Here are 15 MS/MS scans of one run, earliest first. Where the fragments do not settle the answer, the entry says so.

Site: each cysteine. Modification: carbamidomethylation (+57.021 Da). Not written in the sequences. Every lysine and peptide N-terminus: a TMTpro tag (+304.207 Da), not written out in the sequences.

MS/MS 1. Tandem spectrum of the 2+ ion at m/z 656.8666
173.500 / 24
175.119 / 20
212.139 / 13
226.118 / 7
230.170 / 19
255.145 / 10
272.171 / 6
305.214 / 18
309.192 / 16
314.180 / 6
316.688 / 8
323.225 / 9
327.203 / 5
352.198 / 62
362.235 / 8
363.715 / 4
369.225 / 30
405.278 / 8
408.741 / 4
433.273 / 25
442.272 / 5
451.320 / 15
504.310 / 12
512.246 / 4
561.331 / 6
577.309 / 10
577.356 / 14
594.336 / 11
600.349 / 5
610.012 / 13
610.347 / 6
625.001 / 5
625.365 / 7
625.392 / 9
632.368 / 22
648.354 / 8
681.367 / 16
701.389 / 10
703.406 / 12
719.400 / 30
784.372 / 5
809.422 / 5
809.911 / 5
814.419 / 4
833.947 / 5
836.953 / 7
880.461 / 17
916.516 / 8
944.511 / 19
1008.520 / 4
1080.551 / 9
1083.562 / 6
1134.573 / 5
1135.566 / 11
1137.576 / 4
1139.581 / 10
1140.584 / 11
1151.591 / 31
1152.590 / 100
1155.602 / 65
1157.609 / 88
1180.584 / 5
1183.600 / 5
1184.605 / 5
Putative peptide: QAQSPQPPR [almost certain]
Formula: C50[13C]7H94N16[15N]2O17 | Intensity explained: 36% | Bond coverage: 7 of 8 | Source protein: Synapsin-3 (Syn3, O70441) | Organism: Rattus norvegicus
Peak labels: 352.198 (y3-NH3), 719.400 (b4), 369.225 (y3), 433.273 (b1), 632.368 (b3), 175.119 (y1), 944.511 (b6), 305.214 (tag ion), 880.461 (y8), 681.367 (y6), 504.310 (b2), 594.336 (y5), 701.389 (b4-H2O), 255.145 (y2-NH3), 577.309 (y5-NH3), 916.516 (a6), 405.278 (a1), 648.354 (precursor-NH3(2+)), 272.171 (y2), 809.422 (y7)

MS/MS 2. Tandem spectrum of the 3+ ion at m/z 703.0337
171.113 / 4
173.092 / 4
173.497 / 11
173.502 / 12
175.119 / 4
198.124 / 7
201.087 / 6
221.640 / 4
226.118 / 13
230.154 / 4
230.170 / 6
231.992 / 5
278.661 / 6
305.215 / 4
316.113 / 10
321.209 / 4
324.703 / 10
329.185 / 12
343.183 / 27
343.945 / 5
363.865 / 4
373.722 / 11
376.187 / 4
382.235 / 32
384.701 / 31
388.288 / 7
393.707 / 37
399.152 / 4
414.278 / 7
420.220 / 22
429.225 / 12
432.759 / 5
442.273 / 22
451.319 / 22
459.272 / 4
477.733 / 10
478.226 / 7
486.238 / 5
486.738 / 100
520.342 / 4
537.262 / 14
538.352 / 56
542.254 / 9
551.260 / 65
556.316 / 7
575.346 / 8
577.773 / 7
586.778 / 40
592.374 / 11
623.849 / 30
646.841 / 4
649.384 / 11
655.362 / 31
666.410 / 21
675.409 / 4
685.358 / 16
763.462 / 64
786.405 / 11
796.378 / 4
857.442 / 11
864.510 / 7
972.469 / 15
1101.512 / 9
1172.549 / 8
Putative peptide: HNETADEAATPQSK [almost certain]
Formula: C76[13C]14H145N21[15N]4O32 | Intensity explained: 80% | Bond coverage: 13 of 13 | Source protein: Nucleolar and coiled-body phosphoprotein 1 (Nolc1, P41777) | Organism: Rattus norvegicus
Peak labels: 486.738 (b6(2+)), 551.260 (b7(2+)), 763.462 (y4), 538.352 (y2), 586.778 (b8(2+)), 393.707 (b4(2+)), 382.235 (y4(2+)), 384.701 (b4-H2O(2+)), 343.183 (b3(2+)), 420.220 (b5-H2O(2+)), 442.273 (b1), 451.319 (y1), 666.410 (y3), 685.358 (b3), 972.469 (b6), 226.118 (internal PQ), 429.225 (b5(2+)), 373.722 (y4-NH3(2+)), 857.442 (b5), 786.405 (b4), 649.384 (y3-NH3), 316.113 (internal ADE), 477.733 (b6-H2O(2+)), 324.703 (y3-H2O(2+)), 542.254 (b7-H2O(2+)), 1101.512 (b7), 1172.549 (b8), 864.510 (y5), 577.773 (b8-H2O(2+)), 478.226 (b6-NH3(2+)), 556.316 (b2), 198.124 (internal PQ-CO), 414.278 (a1), 278.661 (b2(2+)), 201.087 (internal EA), 432.759 (y5(2+)), 305.215 (tag ion), 459.272 (y6-H2O(2+)), 221.640 (b1(2+)), 520.342 (y2-H2O), 173.092 (internal TA)

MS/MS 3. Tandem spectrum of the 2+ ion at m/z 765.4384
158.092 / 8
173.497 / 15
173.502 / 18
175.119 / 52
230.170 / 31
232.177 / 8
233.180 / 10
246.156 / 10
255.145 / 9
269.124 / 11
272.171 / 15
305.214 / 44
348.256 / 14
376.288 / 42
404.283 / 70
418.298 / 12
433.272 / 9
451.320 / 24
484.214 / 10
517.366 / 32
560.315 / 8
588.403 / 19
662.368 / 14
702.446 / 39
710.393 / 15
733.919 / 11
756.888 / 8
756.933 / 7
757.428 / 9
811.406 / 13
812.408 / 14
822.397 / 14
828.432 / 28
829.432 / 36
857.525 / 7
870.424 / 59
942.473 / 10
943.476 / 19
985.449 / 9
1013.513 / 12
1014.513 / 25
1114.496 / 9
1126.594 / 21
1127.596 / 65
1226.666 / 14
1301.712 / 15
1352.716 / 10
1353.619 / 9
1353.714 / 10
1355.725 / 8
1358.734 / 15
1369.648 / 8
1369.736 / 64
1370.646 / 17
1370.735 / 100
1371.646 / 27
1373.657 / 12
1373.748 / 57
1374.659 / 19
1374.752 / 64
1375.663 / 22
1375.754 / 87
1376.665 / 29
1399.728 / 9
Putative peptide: VLANPGNSQVAR [almost certain]
Formula: C59[13C]7H113N19[15N]2O20 | Intensity explained: 29% | Bond coverage: 7 of 11 | Source protein: Importin subunit beta-1 (Kpnb1, P52296) | Organism: Rattus norvegicus
Peak labels: 404.283 (b1), 175.119 (y1), 305.214 (tag ion), 376.288 (a1), 702.446 (b4), 517.366 (b2), 828.432 (y8), 1126.594 (y11), 588.403 (b3), 812.408 (y8-NH3+i), 811.406 (y8-NH3), 1013.513 (y10), 269.124 (internal NPG), 942.473 (y9), 484.214 (internal PGNSQ), 246.156 (y2), 158.092 (y1-NH3), 560.315 (y5)
Probably mixed in: IEDCPINNPR [z=2] - 272.171 (y2), 662.368 (b3), 710.393 (y6), 822.397 (b4), 870.424 (y7), 985.449 (y8), 1114.496 (y9)

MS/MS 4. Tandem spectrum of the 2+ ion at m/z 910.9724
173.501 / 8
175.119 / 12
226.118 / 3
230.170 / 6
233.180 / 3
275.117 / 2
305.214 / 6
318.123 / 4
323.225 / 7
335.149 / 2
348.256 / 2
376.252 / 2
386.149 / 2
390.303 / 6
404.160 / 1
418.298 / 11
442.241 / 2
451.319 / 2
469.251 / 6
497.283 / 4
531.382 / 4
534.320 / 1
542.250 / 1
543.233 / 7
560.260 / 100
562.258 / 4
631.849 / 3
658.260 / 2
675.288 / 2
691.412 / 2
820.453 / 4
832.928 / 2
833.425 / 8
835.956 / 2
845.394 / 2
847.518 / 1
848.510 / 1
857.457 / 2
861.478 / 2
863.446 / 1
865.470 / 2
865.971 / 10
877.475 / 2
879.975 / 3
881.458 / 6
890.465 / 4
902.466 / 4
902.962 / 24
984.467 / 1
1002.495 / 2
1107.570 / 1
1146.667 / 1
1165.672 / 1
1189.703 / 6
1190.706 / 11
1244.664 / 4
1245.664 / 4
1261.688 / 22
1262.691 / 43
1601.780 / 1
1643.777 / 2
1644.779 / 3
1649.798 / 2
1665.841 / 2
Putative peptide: LLCEGLRDPQCR [almost certain]
Formula: C69[13C]7H130N22[15N]2O23S2 | Intensity explained: 52% | Bond coverage: 9 of 11 | Source protein: Ribonuclease inhibitor (Rnh1, P29315) | Organism: Rattus norvegicus
Peak labels: 560.260 (y4), 1261.688 (b8), 175.119 (y1), 418.298 (b1), 543.233 (y4-NH3), 305.214 (tag ion), 390.303 (a1), 531.382 (b2), 1245.664 (b8-NH3+i), 318.123 (y2-NH3), 1244.664 (b8-NH3), 820.453 (b4), 902.466 (precursor-NH3(2+)), 226.118 (internal PQ), 442.241 (internal GLRD), 386.149 (internal PQC), 335.149 (y2), 691.412 (b3), 658.260 (y5-NH3), 675.288 (y5), 877.475 (b5), 1146.667 (b7), 984.467 (y8-NH3), 542.250 (y4-H2O)

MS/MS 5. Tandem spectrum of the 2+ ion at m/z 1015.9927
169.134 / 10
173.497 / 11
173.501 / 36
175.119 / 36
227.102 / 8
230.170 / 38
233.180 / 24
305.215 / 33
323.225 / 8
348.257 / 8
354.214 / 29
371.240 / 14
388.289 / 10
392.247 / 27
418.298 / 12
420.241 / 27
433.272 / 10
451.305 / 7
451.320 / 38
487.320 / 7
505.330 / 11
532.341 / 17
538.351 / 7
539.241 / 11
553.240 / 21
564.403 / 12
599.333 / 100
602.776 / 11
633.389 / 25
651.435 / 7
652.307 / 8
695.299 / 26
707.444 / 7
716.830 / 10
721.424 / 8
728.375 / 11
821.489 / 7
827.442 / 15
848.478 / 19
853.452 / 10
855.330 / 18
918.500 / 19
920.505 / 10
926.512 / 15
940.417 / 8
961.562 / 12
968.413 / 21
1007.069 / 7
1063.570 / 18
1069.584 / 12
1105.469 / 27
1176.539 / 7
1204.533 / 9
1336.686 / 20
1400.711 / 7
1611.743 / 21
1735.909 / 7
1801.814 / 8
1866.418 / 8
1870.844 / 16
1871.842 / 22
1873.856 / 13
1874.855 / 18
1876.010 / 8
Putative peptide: DCDCLHVVEPMPVR [almost certain]
Formula: C79[13C]7H140N22[15N]2O26S3 | Intensity explained: 49% | Bond coverage: 10 of 13 | Source protein: TMEM9 domain family, member B (Tmem9b, D3ZW49) | Organism: Rattus norvegicus
Peak labels: 599.333 (y5), 175.119 (y1), 305.215 (tag ion), 354.214 (y3-NH3), 392.247 (a1), 420.241 (b1), 1105.469 (b6), 695.299 (b3), 968.413 (b5), 1611.743 (y13), 1336.686 (y11), 855.330 (b4), 1063.570 (y9), 827.442 (y7), 926.512 (y8), 371.240 (y3), 602.776 (b7(2+)), 728.375 (y6), 716.830 (b9(2+)), 1204.533 (b7), 940.417 (a5), 652.307 (b8(2+)), 227.102 (internal EP), 1176.539 (a7)

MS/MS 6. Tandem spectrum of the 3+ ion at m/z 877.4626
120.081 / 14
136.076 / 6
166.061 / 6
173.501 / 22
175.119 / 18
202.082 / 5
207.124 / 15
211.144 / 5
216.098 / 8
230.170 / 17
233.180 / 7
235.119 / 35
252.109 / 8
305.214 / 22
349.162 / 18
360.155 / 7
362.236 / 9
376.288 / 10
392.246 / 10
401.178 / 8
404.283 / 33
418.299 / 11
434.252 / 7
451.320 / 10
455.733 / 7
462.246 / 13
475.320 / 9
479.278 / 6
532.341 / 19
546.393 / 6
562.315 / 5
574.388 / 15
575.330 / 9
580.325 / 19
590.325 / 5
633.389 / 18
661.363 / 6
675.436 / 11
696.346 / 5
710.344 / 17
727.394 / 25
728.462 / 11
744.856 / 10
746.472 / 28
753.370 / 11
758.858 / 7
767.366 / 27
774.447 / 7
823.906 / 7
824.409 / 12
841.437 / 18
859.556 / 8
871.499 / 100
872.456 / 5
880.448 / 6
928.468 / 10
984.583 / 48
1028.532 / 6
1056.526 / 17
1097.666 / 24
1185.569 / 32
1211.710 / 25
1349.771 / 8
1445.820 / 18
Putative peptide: SSTFNSQEPHNILPLASSQIR [almost certain]
Formula: C108[13C]7H185N31[15N]2O37 | Intensity explained: 66% | Bond coverage: 16 of 20
Peak labels: 871.499 (y8), 984.583 (y9), 235.119 (internal PH), 1185.569 (b8), 767.366 (b11(2+)), 1211.710 (y11), 727.394 (b4), 1097.666 (y10), 305.214 (tag ion), 580.325 (b3), 1445.820 (y13), 349.162 (internal PHN), 841.437 (b5), 175.119 (y1), 710.344 (b10(2+)), 1056.526 (b7), 207.124 (internal PH-CO), 120.081 (imm F), 462.246 (internal PHNI), 824.409 (b5-NH3), 392.246 (b1), 928.468 (b6), 575.330 (internal PHNIL), 252.109 (internal HN), 216.098 (internal SQ), 823.906 (b12(2+)), 774.447 (y7), 758.858 (b11-NH3(2+)), 880.448 (b13(2+)), 661.363 (y6), 1028.532 (a7), 479.278 (b2), 590.325 (y5), 211.144 (internal LP), 562.315 (b3-H2O), 202.082 (internal NS)

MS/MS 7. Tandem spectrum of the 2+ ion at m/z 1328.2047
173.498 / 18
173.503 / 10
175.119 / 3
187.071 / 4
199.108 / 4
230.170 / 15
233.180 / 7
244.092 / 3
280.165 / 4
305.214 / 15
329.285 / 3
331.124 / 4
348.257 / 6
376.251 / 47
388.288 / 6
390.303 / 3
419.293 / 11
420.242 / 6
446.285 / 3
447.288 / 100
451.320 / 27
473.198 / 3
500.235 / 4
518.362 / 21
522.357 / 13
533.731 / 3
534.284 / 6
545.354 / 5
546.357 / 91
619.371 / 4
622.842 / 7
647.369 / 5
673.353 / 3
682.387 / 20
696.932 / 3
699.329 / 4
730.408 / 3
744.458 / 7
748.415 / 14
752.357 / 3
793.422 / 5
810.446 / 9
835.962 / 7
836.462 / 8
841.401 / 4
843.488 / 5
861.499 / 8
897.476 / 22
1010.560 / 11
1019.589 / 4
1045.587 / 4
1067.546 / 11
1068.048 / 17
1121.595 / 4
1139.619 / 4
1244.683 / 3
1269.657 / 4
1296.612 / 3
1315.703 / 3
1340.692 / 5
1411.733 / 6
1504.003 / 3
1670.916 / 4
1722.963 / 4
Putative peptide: AAVPTVSDQAAAMQLSQCAK [almost certain]
Formula: C100[13C]14H193N27[15N]4O36S2 | Intensity explained: 66% | Bond coverage: 14 of 19 | Source protein: Talin 2 (Tln2, D3ZA84) | Organism: Rattus norvegicus
Peak labels: 447.288 (b2), 546.357 (b3), 376.251 (b1), 451.320 (y1), 897.476 (y5), 518.362 (a3), 682.387 (y3), 305.214 (tag ion), 522.357 (y2), 419.293 (a2), 1010.560 (y6), 810.446 (y4), 744.458 (b5), 348.257 (a1), 1411.733 (y10), 1340.692 (y9), 793.422 (y4-NH3), 1269.657 (y8), 1121.595 (y7-NH3), 500.235 (internal PTVSD), 199.108 (internal PT), 331.124 (internal SDQ), 1045.587 (b8), 244.092 (internal DQ), 1244.683 (b10)

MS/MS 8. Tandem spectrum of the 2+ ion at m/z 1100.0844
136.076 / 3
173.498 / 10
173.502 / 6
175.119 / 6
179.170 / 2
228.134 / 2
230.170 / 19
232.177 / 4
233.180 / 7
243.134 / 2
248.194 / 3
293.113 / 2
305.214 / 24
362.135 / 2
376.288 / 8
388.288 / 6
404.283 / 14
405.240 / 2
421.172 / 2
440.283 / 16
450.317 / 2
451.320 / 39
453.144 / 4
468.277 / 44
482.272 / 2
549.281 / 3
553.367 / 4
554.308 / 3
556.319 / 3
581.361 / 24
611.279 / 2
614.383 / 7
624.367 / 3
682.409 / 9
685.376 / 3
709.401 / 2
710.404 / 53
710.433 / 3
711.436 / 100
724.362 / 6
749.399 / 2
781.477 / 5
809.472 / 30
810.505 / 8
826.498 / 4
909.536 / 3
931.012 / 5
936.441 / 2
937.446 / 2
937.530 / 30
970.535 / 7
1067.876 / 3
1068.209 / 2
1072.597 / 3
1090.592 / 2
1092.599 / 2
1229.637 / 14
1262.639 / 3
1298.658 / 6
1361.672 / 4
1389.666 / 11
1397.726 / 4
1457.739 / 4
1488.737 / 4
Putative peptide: YLEVQYECVPYK [almost certain]
Formula: C90[13C]14H157N17[15N]4O28S | Intensity explained: 74% | Bond coverage: 10 of 11 | Source protein: Adhesion G protein-coupled receptor L3 (Adgrl3, Q9Z173) | Organism: Rattus norvegicus
Peak labels: 711.436 (y3), 710.404 (b3), 468.277 (b1), 451.320 (y1), 937.530 (b5), 809.472 (b4), 581.361 (b2), 305.214 (tag ion), 440.283 (a1), 1229.637 (b7), 1389.666 (b8), 682.409 (a3), 810.505 (y4), 614.383 (y2), 970.535 (y5), 781.477 (a4), 1361.672 (a8), 553.367 (a2), 1488.737 (b9), 453.144 (internal YEC), 909.536 (a5), 136.076 (imm Y), 1262.639 (y7), 243.134 (internal LE), 421.172 (internal QYE), 228.134 (internal VQ), 293.113 (internal YE)

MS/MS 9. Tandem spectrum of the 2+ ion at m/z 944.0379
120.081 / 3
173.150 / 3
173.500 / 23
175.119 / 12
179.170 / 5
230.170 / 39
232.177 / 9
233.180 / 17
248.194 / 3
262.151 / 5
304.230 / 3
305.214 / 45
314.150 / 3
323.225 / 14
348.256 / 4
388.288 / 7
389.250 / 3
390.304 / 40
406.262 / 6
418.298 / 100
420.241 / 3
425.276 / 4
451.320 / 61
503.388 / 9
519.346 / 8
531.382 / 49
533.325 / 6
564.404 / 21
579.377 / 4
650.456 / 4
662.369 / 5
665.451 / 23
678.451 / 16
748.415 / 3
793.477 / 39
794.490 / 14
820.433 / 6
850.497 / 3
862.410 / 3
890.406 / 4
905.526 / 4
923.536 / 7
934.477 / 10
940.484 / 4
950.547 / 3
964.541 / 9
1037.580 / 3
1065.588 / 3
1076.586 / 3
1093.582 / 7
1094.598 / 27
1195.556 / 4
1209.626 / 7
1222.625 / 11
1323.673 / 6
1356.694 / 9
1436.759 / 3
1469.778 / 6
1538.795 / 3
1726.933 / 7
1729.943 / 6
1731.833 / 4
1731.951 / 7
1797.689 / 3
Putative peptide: LIFDGNEETLK [almost certain]
Formula: C73[13C]14H141N15[15N]4O26 | Intensity explained: 68% | Bond coverage: 10 of 10 | Source protein: Carnitine O-palmitoyltransferase 2, mitochondrial (Cpt2, P18886) | Organism: Rattus norvegicus
Peak labels: 418.298 (b1), 451.320 (y1), 531.382 (b2), 305.214 (tag ion), 390.304 (a1), 793.477 (b4), 1094.598 (y7), 665.451 (y3), 564.404 (y2), 678.451 (b3), 794.490 (y4), 1222.625 (b8), 503.388 (a2), 964.541 (b6), 1356.694 (y9), 923.536 (y5), 1093.582 (b7), 1209.626 (y8), 1469.778 (y10), 1323.673 (b9), 650.456 (a3), 905.526 (y5-H2O), 1076.586 (y7-H2O), 1037.580 (y6), 120.081 (imm F), 850.497 (b5), 1436.759 (b10), 1065.588 (a7)

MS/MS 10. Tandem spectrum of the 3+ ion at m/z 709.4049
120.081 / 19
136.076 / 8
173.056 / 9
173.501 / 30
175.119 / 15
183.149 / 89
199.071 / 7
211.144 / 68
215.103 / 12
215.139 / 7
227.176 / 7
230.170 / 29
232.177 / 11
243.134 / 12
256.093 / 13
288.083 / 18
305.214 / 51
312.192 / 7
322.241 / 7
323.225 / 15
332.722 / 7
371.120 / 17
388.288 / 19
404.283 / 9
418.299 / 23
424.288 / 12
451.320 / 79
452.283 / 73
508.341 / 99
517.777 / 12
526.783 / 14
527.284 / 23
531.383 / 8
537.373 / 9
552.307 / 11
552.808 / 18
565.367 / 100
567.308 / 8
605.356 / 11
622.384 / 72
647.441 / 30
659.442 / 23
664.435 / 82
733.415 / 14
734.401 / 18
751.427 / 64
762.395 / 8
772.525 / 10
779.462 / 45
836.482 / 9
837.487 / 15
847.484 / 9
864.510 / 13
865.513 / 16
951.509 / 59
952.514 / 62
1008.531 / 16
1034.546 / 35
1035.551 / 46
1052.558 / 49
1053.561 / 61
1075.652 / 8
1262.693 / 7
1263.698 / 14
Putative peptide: FIVDGDTPLIENGK [almost certain]
Formula: C84[13C]14H158N18[15N]4O29 | Intensity explained: 75% | Bond coverage: 12 of 13 | Source protein: Unconventional myosin-Id (Myo1d, Q63357) | Organism: Rattus norvegicus
Peak labels: 565.367 (b2), 508.341 (y2), 183.149 (internal PL-CO), 664.435 (b3), 451.320 (y1), 452.283 (b1), 622.384 (y3), 211.144 (internal PL), 751.427 (y4), 952.514 (b6+i), 1053.561 (b7+i), 951.509 (b6), 305.214 (tag ion), 1052.558 (b7), 1035.551 (b7-H2O+i), 779.462 (b4), 1034.546 (b7-H2O), 120.081 (imm F), 288.083 (internal DGD), 734.401 (y4-NH3), 733.415 (y4-H2O), 864.510 (y5), 243.134 (internal IE), 215.103 (internal VD), 424.288 (a1), 605.356 (y3-NH3), 173.056 (internal DG), 836.482 (b5), 537.373 (a2), 847.484 (y5-NH3), 215.139 (internal IE-CO), 227.176 (internal LI), 1262.693 (b9), 312.192 (internal TPL)

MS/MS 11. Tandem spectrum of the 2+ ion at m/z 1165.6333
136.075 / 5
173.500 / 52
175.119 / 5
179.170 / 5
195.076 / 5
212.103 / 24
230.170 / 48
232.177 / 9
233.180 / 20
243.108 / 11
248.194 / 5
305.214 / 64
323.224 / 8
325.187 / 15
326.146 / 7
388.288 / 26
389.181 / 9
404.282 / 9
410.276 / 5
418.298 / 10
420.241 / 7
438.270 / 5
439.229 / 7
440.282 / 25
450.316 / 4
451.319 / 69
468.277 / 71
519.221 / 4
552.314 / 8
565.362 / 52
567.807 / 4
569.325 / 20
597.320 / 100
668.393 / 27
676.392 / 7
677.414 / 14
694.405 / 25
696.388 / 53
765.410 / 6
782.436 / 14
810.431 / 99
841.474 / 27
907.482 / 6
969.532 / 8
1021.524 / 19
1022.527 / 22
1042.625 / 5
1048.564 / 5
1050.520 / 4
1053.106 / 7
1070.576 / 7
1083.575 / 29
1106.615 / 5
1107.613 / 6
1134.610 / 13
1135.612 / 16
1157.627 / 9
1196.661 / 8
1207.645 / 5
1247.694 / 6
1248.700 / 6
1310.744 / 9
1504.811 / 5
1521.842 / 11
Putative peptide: YEVNPNLINQFENK [almost certain]
Formula: C93[13C]14H166N22[15N]4O31 | Intensity explained: 73% | Bond coverage: 13 of 13 | Source protein: CTP synthase 2 (Ctps2, Q5U2N0) | Organism: Rattus norvegicus
Peak labels: 597.320 (b2), 810.431 (b4), 468.277 (b1), 451.319 (y1), 305.214 (tag ion), 696.388 (b3), 565.362 (y2), 1083.575 (y6), 668.393 (a3), 841.474 (y4), 694.405 (y3), 440.282 (a1), 212.103 (internal NP), 1022.527 (b6+i), 569.325 (a2), 1021.524 (b6), 1135.612 (b7+i), 325.187 (internal PNL), 782.436 (a4), 1134.610 (b7), 243.108 (internal NQ), 1196.661 (y7), 969.532 (y5), 552.314 (internal PNLIN), 676.392 (y3-H2O), 439.229 (internal NPNL), 326.146 (internal NPN), 1248.700 (b8+i), 907.482 (b5), 1247.694 (b8), 1107.613 (a7+i), 1106.615 (a7), 438.270 (internal PNLI), 136.075 (imm Y), 519.221 (internal NQFE)

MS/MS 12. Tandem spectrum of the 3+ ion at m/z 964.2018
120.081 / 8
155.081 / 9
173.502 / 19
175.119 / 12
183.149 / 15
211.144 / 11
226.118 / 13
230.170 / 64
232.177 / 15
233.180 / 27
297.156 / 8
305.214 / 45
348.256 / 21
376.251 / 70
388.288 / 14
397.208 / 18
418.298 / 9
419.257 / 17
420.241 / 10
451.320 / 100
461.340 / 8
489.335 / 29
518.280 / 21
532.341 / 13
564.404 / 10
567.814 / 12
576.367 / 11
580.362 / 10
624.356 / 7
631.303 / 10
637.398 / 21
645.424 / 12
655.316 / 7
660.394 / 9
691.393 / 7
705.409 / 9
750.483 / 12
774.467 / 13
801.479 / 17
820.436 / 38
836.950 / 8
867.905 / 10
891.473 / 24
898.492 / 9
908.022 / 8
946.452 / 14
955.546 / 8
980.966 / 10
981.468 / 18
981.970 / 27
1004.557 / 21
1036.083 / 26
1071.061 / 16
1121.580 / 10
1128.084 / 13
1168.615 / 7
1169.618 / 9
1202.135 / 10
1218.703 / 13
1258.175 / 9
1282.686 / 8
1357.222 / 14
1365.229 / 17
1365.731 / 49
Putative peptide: ALSEDAIQNAAQRPLEELWK [almost certain]
Formula: C116[13C]14H210N30[15N]4O39 | Intensity explained: 42% | Bond coverage: 11 of 19 | Source protein: dTMP kinase (Dtymk, A0ABK0L3Q7) | Organism: Rattus norvegicus
Peak labels: 451.320 (y1), 376.251 (b1), 305.214 (tag ion), 820.436 (b5), 489.335 (b2), 1036.083 (y15(2+)), 891.473 (b6), 348.256 (a1), 637.398 (y2), 1004.557 (b7), 1071.061 (b17(2+)), 1218.703 (y7), 750.483 (y3), 576.367 (b3), 705.409 (b4), 1258.175 (y19(2+)), 461.340 (a2), 836.950 (b13(2+))

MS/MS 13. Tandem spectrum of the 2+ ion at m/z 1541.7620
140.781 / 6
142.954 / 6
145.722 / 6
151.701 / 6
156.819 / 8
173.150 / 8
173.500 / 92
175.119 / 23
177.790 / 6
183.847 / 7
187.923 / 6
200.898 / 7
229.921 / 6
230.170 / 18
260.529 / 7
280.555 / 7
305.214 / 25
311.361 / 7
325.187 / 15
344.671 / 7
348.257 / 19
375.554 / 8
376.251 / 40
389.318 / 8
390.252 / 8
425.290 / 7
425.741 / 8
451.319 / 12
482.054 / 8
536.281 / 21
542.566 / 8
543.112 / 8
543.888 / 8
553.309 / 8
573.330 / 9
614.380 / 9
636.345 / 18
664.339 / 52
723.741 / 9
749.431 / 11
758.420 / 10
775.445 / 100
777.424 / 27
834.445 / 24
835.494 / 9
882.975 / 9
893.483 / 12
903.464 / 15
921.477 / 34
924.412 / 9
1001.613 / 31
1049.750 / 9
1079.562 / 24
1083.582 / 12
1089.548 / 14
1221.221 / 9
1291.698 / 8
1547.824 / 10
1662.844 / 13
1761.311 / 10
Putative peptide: ACQLGSWPTDDLTGCDLIPVQYLR [highly likely]
Formula: C129[13C]7H213N33[15N]2O42S2 | Intensity explained: 55% | Bond coverage: 11 of 23 | Source protein: Metabotropic glutamate receptor 5 (Grm5, P31424) | Organism: Rattus norvegicus
Peak labels: 775.445 (y6), 664.339 (b3), 376.251 (b1), 921.477 (b6), 1001.613 (y8), 777.424 (b4), 305.214 (tag ion), 834.445 (b5), 175.119 (y1), 536.281 (b2), 348.257 (a1), 636.345 (a3), 325.187 (internal PVQ), 903.464 (b6-H2O), 1089.548 (b7-H2O), 1662.844 (y14), 893.483 (a6), 749.431 (a4), 758.420 (y6-NH3), 1547.824 (y13)

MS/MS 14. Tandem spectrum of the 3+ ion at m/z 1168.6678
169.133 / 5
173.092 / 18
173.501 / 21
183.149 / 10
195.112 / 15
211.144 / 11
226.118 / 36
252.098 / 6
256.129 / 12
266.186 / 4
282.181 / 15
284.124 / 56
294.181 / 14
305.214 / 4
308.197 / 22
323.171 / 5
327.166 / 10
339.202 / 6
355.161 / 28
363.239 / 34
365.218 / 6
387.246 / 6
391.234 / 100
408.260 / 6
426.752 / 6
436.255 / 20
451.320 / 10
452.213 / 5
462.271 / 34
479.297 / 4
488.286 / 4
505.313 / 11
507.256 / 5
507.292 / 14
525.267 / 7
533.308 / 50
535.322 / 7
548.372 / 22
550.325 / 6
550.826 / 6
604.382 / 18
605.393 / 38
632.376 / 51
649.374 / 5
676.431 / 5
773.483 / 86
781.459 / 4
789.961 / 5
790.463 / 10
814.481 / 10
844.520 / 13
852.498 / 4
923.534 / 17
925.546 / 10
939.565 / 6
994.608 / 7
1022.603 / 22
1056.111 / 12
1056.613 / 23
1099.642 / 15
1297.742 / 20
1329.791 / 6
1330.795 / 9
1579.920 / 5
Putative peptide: MFILIVVFFFHNIPLLM[Oxidation]ANFIDPK [about even]; else ANPRVFPLSCVVQQYAWGKVGSK [less likely]
Peak labels (best match): 548.372 (y2), 436.255 (b1), 451.320 (y1), 408.260 (a1), 305.214 (tag ion)

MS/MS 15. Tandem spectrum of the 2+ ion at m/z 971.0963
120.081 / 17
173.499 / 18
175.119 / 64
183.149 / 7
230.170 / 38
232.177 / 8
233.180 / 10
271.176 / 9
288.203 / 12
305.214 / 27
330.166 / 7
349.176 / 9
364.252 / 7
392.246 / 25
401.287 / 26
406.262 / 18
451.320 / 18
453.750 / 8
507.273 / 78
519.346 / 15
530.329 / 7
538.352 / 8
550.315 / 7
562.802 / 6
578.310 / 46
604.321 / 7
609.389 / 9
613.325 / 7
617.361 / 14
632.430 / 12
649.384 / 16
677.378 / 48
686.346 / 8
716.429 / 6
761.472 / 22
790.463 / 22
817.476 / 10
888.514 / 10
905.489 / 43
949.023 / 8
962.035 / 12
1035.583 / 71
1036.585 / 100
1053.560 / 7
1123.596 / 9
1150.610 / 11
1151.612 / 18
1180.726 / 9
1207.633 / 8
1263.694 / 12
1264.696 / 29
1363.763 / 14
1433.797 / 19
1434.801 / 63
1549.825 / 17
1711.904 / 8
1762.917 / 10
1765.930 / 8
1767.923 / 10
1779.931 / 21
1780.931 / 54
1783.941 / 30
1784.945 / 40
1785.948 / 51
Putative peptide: TLIEPFTLLASK [highly likely]
Formula: C79[13C]14H155N15[15N]4O24 | Intensity explained: 11% | Bond coverage: 7 of 11 | Source protein: NFKB inhibitor interacting Ras-like 1 (Nkiras1, A0A8I6APQ3) | Organism: Rattus norvegicus
Peak labels: 305.214 (tag ion), 761.472 (b4), 406.262 (b1), 451.320 (y1), 120.081 (imm F), 519.346 (b2), 632.430 (b3), 609.389 (y3), 1180.726 (y8), 538.352 (y2)
Probably mixed in: SDAVLDFATVSEILR [z=2] - 175.119 (y1), 288.203 (y2), 401.287 (y3), 507.273 (b2), 530.329 (y4), 578.310 (b3), 617.361 (y5), 677.378 (b4), 716.429 (y6), 790.463 (b5), 817.476 (y7), 888.514 (y8), 905.489 (b6), 1035.583 (y9), 1123.596 (b8), 1150.610 (y10), 1263.694 (y11), 1433.797 (y13)

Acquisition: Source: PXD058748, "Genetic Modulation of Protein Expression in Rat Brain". The sample was taken from Rattus norvegicus. Experimental condition: material: whole brain. The enzyme used for digestion was trypsin. Mass spectrometer: Orbitrap Fusion. Fragmentation method: HCD.